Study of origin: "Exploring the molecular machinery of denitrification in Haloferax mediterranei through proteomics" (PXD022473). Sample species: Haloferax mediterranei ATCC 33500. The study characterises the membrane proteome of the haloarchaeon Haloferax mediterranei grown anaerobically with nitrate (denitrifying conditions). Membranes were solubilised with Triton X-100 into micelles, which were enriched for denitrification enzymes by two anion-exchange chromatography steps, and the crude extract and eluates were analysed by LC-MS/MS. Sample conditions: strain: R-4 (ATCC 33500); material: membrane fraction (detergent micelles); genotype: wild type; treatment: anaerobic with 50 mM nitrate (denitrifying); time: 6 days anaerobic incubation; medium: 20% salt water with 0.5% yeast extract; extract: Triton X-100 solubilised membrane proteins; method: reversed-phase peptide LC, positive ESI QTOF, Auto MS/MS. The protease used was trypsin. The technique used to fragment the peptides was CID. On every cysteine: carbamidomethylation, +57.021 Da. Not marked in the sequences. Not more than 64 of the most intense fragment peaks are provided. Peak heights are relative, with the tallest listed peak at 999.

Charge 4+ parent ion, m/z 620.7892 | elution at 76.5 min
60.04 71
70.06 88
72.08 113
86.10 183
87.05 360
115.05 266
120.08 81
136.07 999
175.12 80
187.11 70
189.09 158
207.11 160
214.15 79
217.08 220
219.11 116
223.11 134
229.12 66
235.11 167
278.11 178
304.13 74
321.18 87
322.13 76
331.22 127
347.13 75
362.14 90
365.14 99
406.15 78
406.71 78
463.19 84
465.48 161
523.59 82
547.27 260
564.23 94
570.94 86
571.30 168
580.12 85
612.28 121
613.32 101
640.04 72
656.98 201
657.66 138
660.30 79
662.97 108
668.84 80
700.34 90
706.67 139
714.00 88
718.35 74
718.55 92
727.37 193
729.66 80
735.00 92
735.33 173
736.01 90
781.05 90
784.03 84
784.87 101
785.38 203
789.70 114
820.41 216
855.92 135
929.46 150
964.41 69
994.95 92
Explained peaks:
y1 +R 175.12
y2 +R 331.22
y10^2 613.32
y12^2 +VE 727.37
y13^2 +D 784.87
y13^3 523.59
y14^2 +A 820.41
y14^3 547.27
y15^2 +A 855.92
y15^3 570.94
y16^2 +F 929.46
y19^3 +SEE 735.00
b1 +[Carbamyl]-A 115.05
b2 +Y 278.11
b3 +S 365.14
y11-H2O^2 668.84
b3-H2O 347.13
a1 87.05
internal SV 187.11
internal TS 189.09
internal SE 217.08
internal VE 229.12
imm. S 60.04
imm. V 72.08
imm. F 120.08
imm. Y 136.07
y19^3 13C 735.33
Proposed peptide: [Carbamyl]-AYSEEFAADVEHFHTSVADRR (prob. 0.65)
Neutral mass: 2479.128 Da